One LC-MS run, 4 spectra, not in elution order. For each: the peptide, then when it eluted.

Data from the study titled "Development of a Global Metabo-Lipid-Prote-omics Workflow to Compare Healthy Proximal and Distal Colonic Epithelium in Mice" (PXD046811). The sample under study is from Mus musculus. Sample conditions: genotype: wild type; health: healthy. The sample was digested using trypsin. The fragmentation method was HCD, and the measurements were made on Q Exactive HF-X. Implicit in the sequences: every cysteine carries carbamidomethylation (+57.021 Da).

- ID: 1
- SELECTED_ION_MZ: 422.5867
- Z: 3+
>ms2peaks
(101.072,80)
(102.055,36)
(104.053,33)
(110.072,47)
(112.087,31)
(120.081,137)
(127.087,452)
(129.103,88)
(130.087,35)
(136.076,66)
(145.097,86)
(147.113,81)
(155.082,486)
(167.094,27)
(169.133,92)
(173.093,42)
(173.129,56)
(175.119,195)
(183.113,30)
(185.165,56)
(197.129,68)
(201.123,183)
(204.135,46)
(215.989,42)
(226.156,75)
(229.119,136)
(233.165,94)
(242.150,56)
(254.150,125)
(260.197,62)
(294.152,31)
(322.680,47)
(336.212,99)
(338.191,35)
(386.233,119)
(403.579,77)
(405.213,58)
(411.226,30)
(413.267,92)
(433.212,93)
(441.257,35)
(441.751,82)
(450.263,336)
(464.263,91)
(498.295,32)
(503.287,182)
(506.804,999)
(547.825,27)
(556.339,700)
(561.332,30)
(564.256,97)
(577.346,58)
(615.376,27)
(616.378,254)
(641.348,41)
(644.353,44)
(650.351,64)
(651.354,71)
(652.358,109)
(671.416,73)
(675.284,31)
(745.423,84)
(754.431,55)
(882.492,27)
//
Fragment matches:
- imm. Q, 101.07
- imm. R-NH3, 112.09
- a2, 127.09
- b2, 155.08
- internal-PV-CO, 169.13
- y1, 175.12
- internal-PV, 197.13
- a3, 226.16
- internal-LQ, 242.15
- b3, 254.15
- y6^2, 386.23
- y10^3, 403.58
- y3-NH3, 413.27
- y7-NH3^2, 441.75
- y7^2, 450.26
- y8-NH3^2, 498.30
- y8^2, 506.80
- y9-NH3^2, 547.83
- y9^2, 556.34
- y5-NH3, 641.35
- y6-NH3, 754.43
- y7-NH3, 882.49
Best match: GPVLQLNNVRR (very high, 99%)
Retention time: 53.0 min

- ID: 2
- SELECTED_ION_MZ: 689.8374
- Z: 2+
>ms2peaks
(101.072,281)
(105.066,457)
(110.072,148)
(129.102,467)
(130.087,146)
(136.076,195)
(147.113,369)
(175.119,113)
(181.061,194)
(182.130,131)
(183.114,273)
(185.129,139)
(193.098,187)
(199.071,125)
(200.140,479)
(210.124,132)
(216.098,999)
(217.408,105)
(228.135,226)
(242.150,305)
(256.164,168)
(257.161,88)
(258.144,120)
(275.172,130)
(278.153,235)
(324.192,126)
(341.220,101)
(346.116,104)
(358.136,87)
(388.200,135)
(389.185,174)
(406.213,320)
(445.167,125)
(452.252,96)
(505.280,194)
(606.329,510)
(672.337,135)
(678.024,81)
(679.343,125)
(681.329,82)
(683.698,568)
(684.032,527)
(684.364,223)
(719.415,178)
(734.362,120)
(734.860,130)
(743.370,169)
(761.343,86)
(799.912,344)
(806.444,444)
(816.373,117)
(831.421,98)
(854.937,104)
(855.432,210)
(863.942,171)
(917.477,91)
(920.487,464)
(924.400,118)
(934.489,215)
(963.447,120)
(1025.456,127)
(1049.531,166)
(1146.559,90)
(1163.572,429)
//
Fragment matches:
- imm. Q, 101.07
- y1-H2O, 129.10
- y1-NH3, 130.09
- y1, 147.11
- b2-NH3, 199.07
- b2, 216.10
- y2, 278.15
- internal-QND, 358.14
- y3-H2O, 388.20
- y3-NH3, 389.19
- y3, 406.21
- b4, 445.17
- y4, 505.28
- y5, 606.33
- prec-NH3^2, 681.33
- y6, 719.42
- y7, 806.44
- y8-NH3, 917.48
- y9, 1049.53
- y10, 1163.57
Best match: SQNDQSITVQMK (very high, 99%)
Retention time: 48.1 min

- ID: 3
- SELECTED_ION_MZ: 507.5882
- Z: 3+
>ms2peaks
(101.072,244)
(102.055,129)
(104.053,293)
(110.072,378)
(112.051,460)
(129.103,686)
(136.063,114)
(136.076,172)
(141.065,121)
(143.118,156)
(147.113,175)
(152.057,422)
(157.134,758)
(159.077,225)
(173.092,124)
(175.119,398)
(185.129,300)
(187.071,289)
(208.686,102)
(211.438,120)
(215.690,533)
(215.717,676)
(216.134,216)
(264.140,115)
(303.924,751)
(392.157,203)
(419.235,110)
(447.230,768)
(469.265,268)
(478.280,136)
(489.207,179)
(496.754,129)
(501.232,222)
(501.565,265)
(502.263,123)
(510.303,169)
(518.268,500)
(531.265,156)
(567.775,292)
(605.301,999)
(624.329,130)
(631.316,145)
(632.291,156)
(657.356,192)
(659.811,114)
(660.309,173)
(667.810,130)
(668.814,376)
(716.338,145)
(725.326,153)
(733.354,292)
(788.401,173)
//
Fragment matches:
- imm. Q, 101.07
- imm. E, 102.06
- imm. M, 104.05
- internal-SA-H2O, 141.07
- a2, 157.13
- internal-SA, 159.08
- y1, 175.12
- b2, 185.13
- internal-SK, 216.13
- y4, 447.23
- y5-NH3, 501.23
- b5-H2O, 510.30
- y5, 518.27
- y6, 605.30
- b6, 657.36
- y12-H2O^2, 659.81
- y12-NH3^2, 660.31
- y12^2, 668.81
- y7-NH3, 716.34
- y7, 733.35
- b7, 788.40
Best match: ALSKQEMQSAGSQR (very high, 99%)
Retention time: 30.3 min

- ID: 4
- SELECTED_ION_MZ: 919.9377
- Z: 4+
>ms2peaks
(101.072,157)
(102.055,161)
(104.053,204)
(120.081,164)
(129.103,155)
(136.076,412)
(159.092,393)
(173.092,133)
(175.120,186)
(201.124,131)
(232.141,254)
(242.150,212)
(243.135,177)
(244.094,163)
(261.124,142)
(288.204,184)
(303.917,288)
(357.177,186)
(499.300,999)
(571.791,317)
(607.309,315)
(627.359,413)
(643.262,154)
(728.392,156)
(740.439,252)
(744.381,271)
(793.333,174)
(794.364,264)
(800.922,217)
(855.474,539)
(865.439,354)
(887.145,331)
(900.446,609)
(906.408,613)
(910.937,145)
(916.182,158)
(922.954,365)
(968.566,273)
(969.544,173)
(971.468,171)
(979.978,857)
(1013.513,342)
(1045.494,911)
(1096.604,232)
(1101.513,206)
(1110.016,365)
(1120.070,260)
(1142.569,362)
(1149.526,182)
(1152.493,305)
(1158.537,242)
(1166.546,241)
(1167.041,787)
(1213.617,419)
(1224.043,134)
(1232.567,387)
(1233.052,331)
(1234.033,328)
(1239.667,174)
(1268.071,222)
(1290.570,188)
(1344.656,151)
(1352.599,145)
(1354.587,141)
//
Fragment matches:
- imm. Q, 101.07
- a1, 102.06
- imm. M, 104.05
- y1, 175.12
- internal-TV, 201.12
- internal-LQ, 242.15
- b2, 243.14
- internal-NE, 244.09
- y2, 288.20
- b10^2, 571.79
- b11^2, 607.31
- b6, 728.39
- y12^2, 744.38
- b14^2, 794.36
- y13^2, 800.92
- y14^2, 865.44
- b8, 900.45
- y15^2, 922.95
- y16-NH3^2, 971.47
- y16^2, 979.98
- b9, 1013.51
- y17^2, 1045.49
- y18-NH3^2, 1101.51
- y18^2, 1110.02
- b10, 1142.57
- y19-NH3^2, 1158.54
- y19^2, 1167.04
- b11, 1213.62
- b21^2, 1224.04
- y20^2, 1232.57
- y21^2, 1268.07
- b12, 1344.66
Best match: ELRETVGDLEAMNEMNDELQENARETELELR (very high, 98%)
Retention time: 102.1 min